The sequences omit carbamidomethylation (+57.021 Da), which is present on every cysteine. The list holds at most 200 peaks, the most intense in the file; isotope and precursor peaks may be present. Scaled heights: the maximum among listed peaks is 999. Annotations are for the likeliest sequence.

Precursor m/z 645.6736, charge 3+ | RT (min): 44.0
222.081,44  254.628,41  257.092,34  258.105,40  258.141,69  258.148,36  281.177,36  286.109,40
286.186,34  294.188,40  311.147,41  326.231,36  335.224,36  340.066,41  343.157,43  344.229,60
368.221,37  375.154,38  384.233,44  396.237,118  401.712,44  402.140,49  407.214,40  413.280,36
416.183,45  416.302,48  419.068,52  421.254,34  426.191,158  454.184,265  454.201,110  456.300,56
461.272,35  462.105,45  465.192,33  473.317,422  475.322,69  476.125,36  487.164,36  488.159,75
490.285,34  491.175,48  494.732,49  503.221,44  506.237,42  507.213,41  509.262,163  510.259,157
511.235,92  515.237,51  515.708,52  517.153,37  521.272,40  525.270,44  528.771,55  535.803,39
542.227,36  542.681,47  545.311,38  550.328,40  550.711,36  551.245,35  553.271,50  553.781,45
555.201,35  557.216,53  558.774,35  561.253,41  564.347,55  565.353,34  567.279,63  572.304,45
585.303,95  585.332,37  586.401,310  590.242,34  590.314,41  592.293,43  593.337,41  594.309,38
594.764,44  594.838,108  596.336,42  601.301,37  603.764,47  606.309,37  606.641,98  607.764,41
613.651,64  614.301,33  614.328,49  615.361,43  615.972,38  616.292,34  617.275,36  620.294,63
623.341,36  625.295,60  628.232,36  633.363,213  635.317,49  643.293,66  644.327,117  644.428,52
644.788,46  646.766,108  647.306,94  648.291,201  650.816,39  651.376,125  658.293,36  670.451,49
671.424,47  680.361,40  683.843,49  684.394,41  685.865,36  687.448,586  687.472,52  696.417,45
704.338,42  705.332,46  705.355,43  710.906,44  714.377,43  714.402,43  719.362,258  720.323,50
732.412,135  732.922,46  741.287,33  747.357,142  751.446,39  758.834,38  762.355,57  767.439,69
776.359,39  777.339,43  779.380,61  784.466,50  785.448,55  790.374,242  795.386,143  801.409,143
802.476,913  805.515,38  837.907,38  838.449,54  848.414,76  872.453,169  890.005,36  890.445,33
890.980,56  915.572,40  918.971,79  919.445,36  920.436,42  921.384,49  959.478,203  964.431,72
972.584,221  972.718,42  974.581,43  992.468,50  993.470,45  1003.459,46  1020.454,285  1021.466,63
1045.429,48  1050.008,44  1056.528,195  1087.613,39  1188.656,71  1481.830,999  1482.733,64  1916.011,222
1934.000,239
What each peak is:
y3+ +LKR 416.30
y4+ +G 473.32
y5+ +L 586.40
y6+ +T 687.45
y6++ 344.23
y7+ +D 802.48
y8+ +I 915.57
y9+ +G 972.58
y10+ +D 1087.61
y11+ +T 1188.66
y11++ 594.84
y14+ +PPV 1481.83
y16++ +GH 838.45
b4+ 454.18
b5+ +P 551.25
b6+ +P 648.29
b7+ +V 747.36
b8+ +T 848.41
b10+ +DG 1020.45
b11++ +I 567.28
y2-NH3+ 286.19
y4-NH3+ 456.30
y6-H2O++ 335.22
y7-H2O+ 784.47
y7-NH3+ 785.45
y10-NH3++ 535.80
y14-H2O++ 732.41
b17-NH3++ 872.45
a4+ 426.19
a6+ 620.29
a7+ 719.36
b10+ 13C 1021.47
First choice: VCGHPPVTDGIDTLGLKR
P(correct): 99%
Modifications: only the fixed ones; Elemental formula: C83H139N25O26S; Calculated mass: 1934.0044 Da; Mass error: -2.8 ppm; Explained intensity: 42%; Measured neutral mass: 1933.999 Da

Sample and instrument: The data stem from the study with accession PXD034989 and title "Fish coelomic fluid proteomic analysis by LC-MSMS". The peptides result from digestion with trypsin. Instrument for these spectra: timsTOF Pro.